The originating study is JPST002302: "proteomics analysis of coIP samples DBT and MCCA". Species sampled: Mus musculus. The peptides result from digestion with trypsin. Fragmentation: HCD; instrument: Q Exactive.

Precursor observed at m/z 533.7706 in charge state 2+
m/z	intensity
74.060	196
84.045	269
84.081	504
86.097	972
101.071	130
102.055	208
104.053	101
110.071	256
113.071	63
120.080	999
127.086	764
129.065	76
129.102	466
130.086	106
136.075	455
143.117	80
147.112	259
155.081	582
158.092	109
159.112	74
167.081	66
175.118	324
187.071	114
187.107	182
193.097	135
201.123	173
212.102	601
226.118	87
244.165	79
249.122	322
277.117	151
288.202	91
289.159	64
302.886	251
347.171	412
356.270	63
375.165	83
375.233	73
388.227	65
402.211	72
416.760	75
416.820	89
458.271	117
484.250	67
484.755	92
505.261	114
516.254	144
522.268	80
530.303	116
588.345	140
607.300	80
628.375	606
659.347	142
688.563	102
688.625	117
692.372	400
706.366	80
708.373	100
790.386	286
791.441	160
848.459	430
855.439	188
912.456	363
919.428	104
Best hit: GPGYGIM[Oxidation]SIR
Reliability: high
Elemental formula: C46H75N13O14S | Error: -1.0 ppm | Intensity explained: 49% | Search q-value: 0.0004 | Neutral mass: 1065.527 Da | Order not fixed by the main ion series: G5-I6
Peaks accounted for:
74.060	196	none
84.045	269	none
84.081	504	none
86.097	972	imm L/I
101.071	130	none
102.055	208	none
104.053	101	imm M
110.071	256	none
113.071	63	none
120.080	999	none
127.086	764	a2
129.065	76	none
129.102	466	none
130.086	106	none
136.075	455	imm Y
143.117	80	none
147.112	259	none
155.081	582	b2
158.092	109	y1-NH3
159.112	74	none
167.081	66	none
175.118	324	y1
187.071	114	none
187.107	182	none
193.097	135	none
201.123	173	none
212.102	601	b3
226.118	87	none
244.165	79	none
249.122	322	none
277.117	151	none
288.202	91	y2
289.159	64	none
302.886	251	none
347.171	412	a4
356.270	63	none
375.165	83	b4
375.233	73	y3
388.227	65	none
402.211	72	none
416.760	75	none
416.820	89	none
458.271	117	y4-CH4SO
484.250	67	none
484.755	92	none
505.261	114	y9^2
516.254	144	none
522.268	80	y4
530.303	116	none
588.345	140	none
607.300	80	none
628.375	606	y6-CH4SO
659.347	142	none
688.563	102	none
688.625	117	none
692.372	400	y6
706.366	80	none
708.373	100	none
790.386	286	none
791.441	160	y7-CH4SO
848.459	430	y8-CH4SO
855.439	188	y7
912.456	363	y8
919.428	104	none
Probably co-isolated: FEMEQNLR [z=2] - 277.117 (b2); 530.303 (y4); 659.347 (y5); 790.386 (y6); 919.428 (y7)